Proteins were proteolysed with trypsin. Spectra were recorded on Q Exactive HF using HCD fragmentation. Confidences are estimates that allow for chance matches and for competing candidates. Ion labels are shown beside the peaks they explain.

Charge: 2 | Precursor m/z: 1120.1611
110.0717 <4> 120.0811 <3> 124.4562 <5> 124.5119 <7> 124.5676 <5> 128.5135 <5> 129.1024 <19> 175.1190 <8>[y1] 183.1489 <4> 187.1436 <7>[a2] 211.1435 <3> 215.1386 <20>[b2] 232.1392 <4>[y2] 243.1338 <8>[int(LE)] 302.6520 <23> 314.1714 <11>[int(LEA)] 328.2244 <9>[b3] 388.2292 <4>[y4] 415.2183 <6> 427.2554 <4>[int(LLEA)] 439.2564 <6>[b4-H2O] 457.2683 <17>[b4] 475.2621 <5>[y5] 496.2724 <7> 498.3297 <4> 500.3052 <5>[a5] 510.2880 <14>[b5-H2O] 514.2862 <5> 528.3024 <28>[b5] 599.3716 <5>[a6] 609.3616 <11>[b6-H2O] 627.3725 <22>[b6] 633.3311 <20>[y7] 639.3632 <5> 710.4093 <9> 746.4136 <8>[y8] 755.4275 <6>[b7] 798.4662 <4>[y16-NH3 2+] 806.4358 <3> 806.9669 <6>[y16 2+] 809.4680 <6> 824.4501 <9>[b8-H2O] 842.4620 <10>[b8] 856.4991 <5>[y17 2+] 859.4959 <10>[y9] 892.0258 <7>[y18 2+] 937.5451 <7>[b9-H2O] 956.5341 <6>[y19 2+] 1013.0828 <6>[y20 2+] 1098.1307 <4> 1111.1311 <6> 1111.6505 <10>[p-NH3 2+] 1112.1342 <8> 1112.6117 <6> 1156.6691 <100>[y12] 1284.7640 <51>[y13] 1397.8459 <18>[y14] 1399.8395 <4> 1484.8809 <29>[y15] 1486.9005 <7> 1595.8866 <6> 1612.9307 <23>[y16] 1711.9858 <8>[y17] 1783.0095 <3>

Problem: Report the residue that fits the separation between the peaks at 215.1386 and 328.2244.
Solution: Subtraction gives 113.0858, which matches the residue mass of leucine or isoleucine (L/I) (113.0841).

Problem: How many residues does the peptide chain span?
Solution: 22 residues.

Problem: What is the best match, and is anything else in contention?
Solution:
1. TLLEAVQSIKPTVLIGTSGVGR [99%]

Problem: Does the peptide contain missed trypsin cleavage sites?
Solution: No.

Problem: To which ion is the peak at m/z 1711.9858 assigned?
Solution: You are looking at y17 at m/z 1711.9858, which corresponds to the last 17 residues (VQSIKPTVLIGTSGVGR), charge 1+.

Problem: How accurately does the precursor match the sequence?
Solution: Calculated m/z 1120.1546 implies an error of +5.8 ppm.